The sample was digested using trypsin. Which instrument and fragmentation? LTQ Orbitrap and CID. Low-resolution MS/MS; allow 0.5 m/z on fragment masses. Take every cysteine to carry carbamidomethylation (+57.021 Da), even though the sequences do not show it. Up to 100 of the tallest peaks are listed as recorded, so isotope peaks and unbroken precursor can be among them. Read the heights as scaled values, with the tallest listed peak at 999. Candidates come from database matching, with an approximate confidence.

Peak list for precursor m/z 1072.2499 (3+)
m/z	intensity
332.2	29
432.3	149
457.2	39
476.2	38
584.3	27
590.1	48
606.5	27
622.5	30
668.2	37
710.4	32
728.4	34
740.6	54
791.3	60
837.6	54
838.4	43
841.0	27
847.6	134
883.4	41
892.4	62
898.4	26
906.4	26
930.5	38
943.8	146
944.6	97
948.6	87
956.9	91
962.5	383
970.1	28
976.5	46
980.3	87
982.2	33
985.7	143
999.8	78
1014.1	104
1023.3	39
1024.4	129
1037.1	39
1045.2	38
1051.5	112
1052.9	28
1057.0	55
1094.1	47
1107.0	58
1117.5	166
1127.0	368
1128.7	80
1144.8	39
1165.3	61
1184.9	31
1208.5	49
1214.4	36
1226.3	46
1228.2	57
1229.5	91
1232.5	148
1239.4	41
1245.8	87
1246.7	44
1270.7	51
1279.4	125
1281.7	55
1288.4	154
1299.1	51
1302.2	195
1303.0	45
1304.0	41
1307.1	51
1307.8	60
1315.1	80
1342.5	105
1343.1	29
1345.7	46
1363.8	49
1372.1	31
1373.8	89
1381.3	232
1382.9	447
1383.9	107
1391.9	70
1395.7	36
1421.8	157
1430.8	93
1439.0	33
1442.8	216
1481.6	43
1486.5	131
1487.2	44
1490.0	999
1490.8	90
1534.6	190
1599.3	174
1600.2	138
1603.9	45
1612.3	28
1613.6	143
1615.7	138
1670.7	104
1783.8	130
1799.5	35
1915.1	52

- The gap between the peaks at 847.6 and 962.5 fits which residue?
  A gap of 114.9 fits aspartate (D), residue mass 115.0.

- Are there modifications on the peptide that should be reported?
  No.

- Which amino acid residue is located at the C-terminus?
  Lysine [K].

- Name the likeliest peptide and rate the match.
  {"LQLVADPTFEGDVTLALEGGLLDTQSVTIAK": 0.90}

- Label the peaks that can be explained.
  - y4+, 432.3
- y8+, 847.6
- y9+, 962.5
- y12+, 1245.8
- y16+, 1615.7
- y21++, 1051.5
- y25++, 1288.4
- y26++, 1345.7
- y27++, 1381.3
- y28++, 1430.8
- y29++, 1487.2
- b16+, 1670.7
- b17+, 1783.8
- b17++, 892.4
- b22++, 1127.0
- b26++, 1342.5
- b28++, 1442.8
- b30++, 1534.6
- y7-H2O+, 728.4
- y9-H2O+, 944.6
- y25-H2O++, 1279.4
- y28-H2O++, 1421.8
- b18++ or y19-NH3++, 956.9
- b19++ or b9+, 985.7
- y12+ M+1, 1246.7

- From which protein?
  Copper amine oxidase-like N-terminal domain-containing protein (CLNEO_01590, A0A136WHZ4, Anaerotignum neopropionicum), residues 471 to 501.

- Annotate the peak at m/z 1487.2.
  m/z: 1487.2 | Ion: y29++ | Description: the last 29 residues (LVADPTFEGDVTLALEGGLLDTQSVTIAK), charge 2+

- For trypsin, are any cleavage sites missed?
  No missed cleavages.

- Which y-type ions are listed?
  y4, y8, y9, y12, y16, y21, y25, y26, y27, y28 and y29.